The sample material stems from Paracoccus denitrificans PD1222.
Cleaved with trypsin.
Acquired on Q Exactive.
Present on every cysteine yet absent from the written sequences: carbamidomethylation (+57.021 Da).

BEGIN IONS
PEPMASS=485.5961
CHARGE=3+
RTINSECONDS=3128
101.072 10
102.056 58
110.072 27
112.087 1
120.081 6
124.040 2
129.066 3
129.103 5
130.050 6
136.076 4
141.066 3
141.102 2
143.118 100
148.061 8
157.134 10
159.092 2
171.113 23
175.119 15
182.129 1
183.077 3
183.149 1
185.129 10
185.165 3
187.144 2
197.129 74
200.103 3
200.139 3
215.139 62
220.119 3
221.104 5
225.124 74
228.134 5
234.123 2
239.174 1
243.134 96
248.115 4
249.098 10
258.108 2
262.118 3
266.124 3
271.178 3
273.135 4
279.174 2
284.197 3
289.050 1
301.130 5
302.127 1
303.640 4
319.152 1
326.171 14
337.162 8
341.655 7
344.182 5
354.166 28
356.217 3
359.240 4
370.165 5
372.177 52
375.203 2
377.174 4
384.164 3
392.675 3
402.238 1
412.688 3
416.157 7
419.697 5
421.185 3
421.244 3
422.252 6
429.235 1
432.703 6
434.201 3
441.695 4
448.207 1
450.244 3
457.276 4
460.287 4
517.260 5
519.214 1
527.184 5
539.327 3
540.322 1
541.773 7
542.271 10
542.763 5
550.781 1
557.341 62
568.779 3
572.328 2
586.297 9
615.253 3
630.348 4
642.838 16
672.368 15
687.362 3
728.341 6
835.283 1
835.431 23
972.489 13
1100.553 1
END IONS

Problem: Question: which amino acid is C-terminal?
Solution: Arginine, symbol R.

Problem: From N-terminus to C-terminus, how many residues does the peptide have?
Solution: 13 residues in total.

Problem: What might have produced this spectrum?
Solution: GILAQHYDPTALR (confidence 0.99)

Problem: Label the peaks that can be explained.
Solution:
y1 175.119
y3 359.240
y4 460.287
y5 557.341
y5²⁺ 279.174
y6 672.368
y7 835.431
y8 972.489
y9 1100.553
y9²⁺ 550.781
y10²⁺ 586.297
y11²⁺ 642.838
b2 171.113
b3 284.197
y2-NH3 271.178
y5-H2O 539.327
y9-H2O²⁺ 541.773
a2 143.118
int. AQH 337.162
int. HYD 416.157
int. LAQH 450.244
imm. Q 101.072
imm. H 110.072
imm. R-NH3 112.087
imm. Y 136.076

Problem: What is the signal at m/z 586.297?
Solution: The signal at m/z 586.297 is annotated y10²⁺: the last 10 residues (AQHYDPTALR), charge 2+.